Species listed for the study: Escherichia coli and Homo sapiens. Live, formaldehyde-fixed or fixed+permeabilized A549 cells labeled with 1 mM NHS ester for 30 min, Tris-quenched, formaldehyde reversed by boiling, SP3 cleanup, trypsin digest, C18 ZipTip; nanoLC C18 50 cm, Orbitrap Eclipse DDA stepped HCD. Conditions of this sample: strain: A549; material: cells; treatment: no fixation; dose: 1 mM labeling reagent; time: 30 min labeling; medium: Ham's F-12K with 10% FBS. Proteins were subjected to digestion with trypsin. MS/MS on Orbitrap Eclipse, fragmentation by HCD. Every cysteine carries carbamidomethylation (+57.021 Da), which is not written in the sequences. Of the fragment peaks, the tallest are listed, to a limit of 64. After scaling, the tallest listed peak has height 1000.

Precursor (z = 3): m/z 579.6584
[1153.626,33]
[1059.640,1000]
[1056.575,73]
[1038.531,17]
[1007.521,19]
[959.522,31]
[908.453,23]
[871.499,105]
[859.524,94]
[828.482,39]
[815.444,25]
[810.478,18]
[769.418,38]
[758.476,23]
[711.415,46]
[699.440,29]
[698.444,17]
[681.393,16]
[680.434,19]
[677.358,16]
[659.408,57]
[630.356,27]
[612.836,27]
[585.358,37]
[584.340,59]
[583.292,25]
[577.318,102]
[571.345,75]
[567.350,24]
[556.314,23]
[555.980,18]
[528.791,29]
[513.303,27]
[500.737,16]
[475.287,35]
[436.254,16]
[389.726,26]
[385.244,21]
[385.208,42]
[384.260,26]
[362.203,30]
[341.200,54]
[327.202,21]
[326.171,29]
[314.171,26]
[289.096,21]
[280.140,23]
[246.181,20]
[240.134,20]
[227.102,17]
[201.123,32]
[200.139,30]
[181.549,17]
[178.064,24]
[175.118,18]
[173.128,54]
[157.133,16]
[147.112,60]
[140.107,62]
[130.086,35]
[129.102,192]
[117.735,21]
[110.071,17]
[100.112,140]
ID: AKK[Propionyl]EAPPMEKPEVVK
Estimated probability: 90%
Also possible: none
Modified residues: propionylation on K3 | Formula: C78H133N19O23S | Calculated monoisotopic mass: 1735.9542 Da | Precursor mass error: -0.5 ppm | Bonds covered: 13 of 14 | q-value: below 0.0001 | Protein match: Small ribosomal subunit protein uS19 (RPS15, P62841) | Location: 63-77
Explained peaks: 129.102 y1-H2O, 130.086 y1-NH3, 147.112 y1, 173.128 y3²⁺, 200.139 b2, 246.181 y2, 326.171 int(PEV), 341.200 b6²⁺, 384.260 b3, 385.208 int(K[Propionyl]EA), 389.726 b7²⁺, 513.303 b4, 528.791 y9²⁺, 555.980 y14³⁺, 556.314 y14³⁺ iso1, 571.345 y5, 577.318 y10²⁺, 583.292 int(PPMEK), 584.340 b5, 612.836 y11²⁺, 677.358 y12²⁺, 681.393 b6, 699.440 y6, 769.418 y13²⁺, 810.478 y7-H2O, 828.482 y7, 959.522 y8, 1038.531 b9, 1056.575 y9, 1153.626 y10